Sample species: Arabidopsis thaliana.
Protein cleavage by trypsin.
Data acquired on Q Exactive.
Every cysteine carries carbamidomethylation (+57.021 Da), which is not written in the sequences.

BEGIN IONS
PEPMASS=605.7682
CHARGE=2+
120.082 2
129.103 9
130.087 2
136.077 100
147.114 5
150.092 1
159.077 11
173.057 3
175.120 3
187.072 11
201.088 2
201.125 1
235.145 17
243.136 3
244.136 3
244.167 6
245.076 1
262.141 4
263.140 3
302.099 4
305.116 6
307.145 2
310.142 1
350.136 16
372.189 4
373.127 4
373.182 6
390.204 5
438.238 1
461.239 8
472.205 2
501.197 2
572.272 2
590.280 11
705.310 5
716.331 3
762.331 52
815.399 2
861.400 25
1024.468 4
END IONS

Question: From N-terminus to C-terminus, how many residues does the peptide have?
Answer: Its length is 11 residues.

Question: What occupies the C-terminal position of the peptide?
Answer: Lysine [K].

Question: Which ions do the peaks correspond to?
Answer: {"y1": 147.114, "y2": 262.141, "y3": 390.204, "y4": 461.239, "y5": 590.280, "y6": 705.310, "y7": 762.331, "y8": 861.400, "y9": 1024.468, "b2": 187.072, "b3": 350.136, "y1-H2O": 129.103, "y1-NH3": 130.087, "y3-H2O": 372.189, "y5-H2O": 572.272, "a2": 159.077, "int GD": 173.057, "int EA": 201.088, "int YV-CO": 235.145, "int DE": 245.076, "int YV": 263.140, "int GDE": 302.099, "immonium Y": 136.077}

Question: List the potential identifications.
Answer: DAYVGDEAQS[+27.9949]K
Certainty: 90%

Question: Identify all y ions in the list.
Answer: y1, y2, y3, y4, y5, y6, y7, y8 and y9.